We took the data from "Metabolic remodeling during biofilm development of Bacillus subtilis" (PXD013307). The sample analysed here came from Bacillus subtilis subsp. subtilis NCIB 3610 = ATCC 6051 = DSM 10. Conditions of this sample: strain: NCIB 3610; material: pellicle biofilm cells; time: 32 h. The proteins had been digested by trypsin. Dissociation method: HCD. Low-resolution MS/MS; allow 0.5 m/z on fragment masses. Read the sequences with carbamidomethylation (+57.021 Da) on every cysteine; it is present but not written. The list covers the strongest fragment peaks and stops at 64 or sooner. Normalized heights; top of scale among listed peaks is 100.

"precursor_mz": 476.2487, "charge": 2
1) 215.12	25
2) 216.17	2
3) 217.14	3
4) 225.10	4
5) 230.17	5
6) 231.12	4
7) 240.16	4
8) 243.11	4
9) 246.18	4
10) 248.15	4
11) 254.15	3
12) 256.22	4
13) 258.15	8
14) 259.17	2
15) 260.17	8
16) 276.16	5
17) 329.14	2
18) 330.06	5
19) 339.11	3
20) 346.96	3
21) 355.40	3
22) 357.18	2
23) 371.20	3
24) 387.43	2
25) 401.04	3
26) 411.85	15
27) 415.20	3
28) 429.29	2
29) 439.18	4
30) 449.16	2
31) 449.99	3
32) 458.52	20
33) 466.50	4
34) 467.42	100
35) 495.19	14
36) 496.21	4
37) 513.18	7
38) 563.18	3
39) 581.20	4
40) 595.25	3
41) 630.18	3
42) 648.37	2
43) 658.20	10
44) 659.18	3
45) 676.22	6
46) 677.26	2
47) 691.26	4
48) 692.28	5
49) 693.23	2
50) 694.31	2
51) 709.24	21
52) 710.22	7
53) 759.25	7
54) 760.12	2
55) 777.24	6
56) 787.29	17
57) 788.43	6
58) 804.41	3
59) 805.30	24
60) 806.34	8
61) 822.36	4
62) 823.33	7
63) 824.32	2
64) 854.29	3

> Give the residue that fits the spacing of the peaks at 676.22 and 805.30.
The match is glutamate (E): gap 129.08, residue mass 129.04.

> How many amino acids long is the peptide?
Number of residues: 7.

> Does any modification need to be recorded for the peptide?
No, none to report.

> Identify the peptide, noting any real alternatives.
ELNRYEK 99%

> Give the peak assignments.
a2	215.12
b2-H2O	225.10
b2	243.11
y2-H2O	258.15
y2	276.16
a3	329.14
b3-H2O	339.11
b3	357.18
y6²⁺	411.85
y3	439.18
precursor-H2O²⁺	467.42
b4-H2O	495.19
b4	513.18
y4	595.25
b5-H2O	658.20
b5	676.22
b5 M+1	677.26
y5-H2O	691.26
y5-NH3	692.28
y5-NH3 M+1	693.23
y5	709.24
y5 M+1	710.22
b6-H2O	787.29
b6-H2O M+1	788.43
y6-H2O	804.41
b6	805.30
b6 M+1	806.34
y6	822.36

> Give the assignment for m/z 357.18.
Ion: b3. m/z: 357.18. Corresponds to the first 3 residues (ELN), charge 1+.

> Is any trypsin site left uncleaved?
1 skipped, after R4.